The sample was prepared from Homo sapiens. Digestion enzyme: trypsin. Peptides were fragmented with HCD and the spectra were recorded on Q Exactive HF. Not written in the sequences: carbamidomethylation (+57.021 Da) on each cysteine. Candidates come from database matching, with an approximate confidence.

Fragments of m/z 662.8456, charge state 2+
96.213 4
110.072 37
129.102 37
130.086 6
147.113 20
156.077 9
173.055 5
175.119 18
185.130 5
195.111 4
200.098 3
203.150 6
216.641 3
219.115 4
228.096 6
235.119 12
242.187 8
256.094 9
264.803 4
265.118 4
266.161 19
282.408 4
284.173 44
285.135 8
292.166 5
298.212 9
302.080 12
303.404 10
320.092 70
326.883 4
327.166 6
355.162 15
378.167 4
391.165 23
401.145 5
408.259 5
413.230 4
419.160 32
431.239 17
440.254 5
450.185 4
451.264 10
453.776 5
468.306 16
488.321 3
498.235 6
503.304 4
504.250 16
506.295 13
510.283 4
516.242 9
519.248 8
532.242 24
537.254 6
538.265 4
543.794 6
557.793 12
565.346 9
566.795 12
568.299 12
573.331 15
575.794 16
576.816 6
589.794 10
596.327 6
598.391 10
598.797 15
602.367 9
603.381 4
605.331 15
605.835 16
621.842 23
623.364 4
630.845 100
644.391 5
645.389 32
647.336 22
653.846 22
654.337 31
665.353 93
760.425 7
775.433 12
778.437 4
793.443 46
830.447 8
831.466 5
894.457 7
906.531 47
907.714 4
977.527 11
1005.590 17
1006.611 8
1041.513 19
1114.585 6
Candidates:
- N(+0.98)GM(+15.99)VLKPHFHK (very high, 99%)
Formula: C60H93N17O15S
Calculated monoisotopic mass: 1323.6758 Da
Precursor error: +0.7 ppm
Matched intensity: 69%
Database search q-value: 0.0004
From protein: Large ribosomal subunit protein eL13 (RPL13, P26373)
Position in protein: 6-16
Species: Homo sapiens
Neutral mass: 1323.677 Da
Peaks accounted for: immonium H 110.072; y1-18 129.102; y1-17 130.086; y1 147.113; b2 173.055; int PH 235.119; int LK 242.187; b3-64 256.094; y2-18 266.161; y2 284.173; int HF 285.135; b3-18 302.080; b3 320.092; b4-64 355.162; a4 391.165; b4-18 401.145; y3-18 413.230; b4 419.160; y3 431.239; y7^2+ 453.776; y8^2+ 503.304; a5 504.250; int KPHF 510.283; int PHFH 519.248; b5 532.242; y4 568.299; y10-64^2+ 573.331; y9^2+ 576.816; b10^2+ 589.794; y10^2+ 605.331; y10^2+ iso1 605.835; p-64^2+ 630.845; p-18^2+ 653.846; p-17^2+ 654.337; y5 665.353; y6 793.443; b8-64 830.447; b8 894.457; y7 906.531; b9-64 977.527; y8 1005.590; b9 1041.513; b10-64 1114.585